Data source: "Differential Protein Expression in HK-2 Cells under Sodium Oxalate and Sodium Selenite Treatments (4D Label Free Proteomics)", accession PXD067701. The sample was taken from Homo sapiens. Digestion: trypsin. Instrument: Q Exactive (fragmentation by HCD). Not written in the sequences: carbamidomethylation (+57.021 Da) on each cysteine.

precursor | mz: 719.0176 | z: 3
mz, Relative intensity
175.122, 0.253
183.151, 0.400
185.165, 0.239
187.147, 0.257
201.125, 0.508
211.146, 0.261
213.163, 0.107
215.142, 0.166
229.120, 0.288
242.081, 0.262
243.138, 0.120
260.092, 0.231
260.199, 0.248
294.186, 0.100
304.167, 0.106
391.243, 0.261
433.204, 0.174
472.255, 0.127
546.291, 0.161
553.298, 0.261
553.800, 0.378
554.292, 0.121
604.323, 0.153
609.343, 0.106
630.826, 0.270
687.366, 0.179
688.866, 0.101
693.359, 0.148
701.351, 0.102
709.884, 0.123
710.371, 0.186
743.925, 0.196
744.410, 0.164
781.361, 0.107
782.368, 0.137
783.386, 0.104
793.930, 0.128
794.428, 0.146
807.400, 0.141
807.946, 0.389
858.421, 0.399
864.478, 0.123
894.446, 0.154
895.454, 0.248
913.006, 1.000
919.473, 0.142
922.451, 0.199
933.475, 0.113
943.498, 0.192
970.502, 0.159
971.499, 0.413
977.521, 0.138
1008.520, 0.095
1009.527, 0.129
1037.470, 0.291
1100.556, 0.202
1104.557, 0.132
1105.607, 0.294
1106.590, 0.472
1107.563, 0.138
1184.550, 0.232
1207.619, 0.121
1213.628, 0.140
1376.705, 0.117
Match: LPFRGDDGIFDDNFIEER
Match probability: 99%
Other contenders: none in contention
Mods: none; Calculated mass: 2154.0018 Da; Bonds covered: 11 of 17; Organism: Homo sapiens; Measured neutral mass: 2154.031 Da
Identified fragments:
y1: 175.122
y2: 304.167
y3: 433.204
y4: 546.291
y5: 693.359
y6: 807.400
y7: 922.451
y8: 1037.470
y9: 1184.550
b2: 211.146
b8: 858.421
b9: 971.499
b7-H2O: 783.386
b10-H2O: 1100.556
a2: 183.151